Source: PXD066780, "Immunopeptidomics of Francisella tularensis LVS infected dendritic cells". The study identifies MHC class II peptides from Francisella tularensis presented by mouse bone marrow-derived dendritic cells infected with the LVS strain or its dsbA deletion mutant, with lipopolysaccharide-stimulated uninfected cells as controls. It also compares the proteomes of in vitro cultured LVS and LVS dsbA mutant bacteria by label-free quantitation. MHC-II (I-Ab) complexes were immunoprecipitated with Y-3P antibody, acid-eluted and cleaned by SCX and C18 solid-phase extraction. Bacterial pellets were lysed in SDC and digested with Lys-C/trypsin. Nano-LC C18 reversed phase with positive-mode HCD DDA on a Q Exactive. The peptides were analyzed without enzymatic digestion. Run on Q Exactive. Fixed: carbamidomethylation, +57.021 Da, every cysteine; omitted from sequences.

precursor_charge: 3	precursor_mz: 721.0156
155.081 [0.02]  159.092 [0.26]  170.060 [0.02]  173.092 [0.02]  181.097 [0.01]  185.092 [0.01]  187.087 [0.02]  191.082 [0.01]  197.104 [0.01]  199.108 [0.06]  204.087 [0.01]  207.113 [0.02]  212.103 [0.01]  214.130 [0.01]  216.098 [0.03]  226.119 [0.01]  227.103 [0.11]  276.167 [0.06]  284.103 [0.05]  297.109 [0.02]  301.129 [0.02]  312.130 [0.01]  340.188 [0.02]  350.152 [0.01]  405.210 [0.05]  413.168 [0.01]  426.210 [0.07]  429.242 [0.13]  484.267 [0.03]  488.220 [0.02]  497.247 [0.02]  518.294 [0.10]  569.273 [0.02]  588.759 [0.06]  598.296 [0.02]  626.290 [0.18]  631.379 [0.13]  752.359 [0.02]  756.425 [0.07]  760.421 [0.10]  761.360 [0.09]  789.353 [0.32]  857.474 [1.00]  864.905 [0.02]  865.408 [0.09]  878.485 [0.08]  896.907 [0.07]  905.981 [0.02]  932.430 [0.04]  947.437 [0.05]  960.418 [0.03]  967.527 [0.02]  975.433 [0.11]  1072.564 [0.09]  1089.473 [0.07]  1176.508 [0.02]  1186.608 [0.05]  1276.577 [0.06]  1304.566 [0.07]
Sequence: GRPDAEYWNSQPEILERT - 0.99
Modified residues: none
Chemical formula: C94H141N27O32
Share of listed intensity explained: 84%
Observed mass: 2160.025 Da
Stretches of unproven order: G1-R2, P3-D4, R17-T18
Annotated peaks:
- imm. W, 159.092
- b_2-NH3, 197.104
- internal PE-CO, 199.108
- b_2, 214.130
- internal SQ, 216.098
- internal QP, 226.119
- internal PE, 227.103
- y_2, 276.167
- internal WN, 301.129
- internal PEI, 340.188
- internal YW, 350.152
- y_3, 405.210
- internal PDAE, 413.168
- b_4, 426.210
- y_7 2+, 429.242
- y_8-H2O 2+, 484.267
- b_8 2+, 488.220
- b_5, 497.247
- y_4, 518.294
- b_10 2+, 588.759
- a_6, 598.296
- b_6, 626.290
- y_5, 631.379
- y_6, 760.421
- a_7, 761.360
- b_7, 789.353
- y_7, 857.474
- a_8, 947.437
- y_8-H2O, 967.527
- b_8, 975.433
- y_9, 1072.564
- b_9, 1089.473
- b_10, 1176.508
- y_10, 1186.608
- a_11, 1276.577
- b_11, 1304.566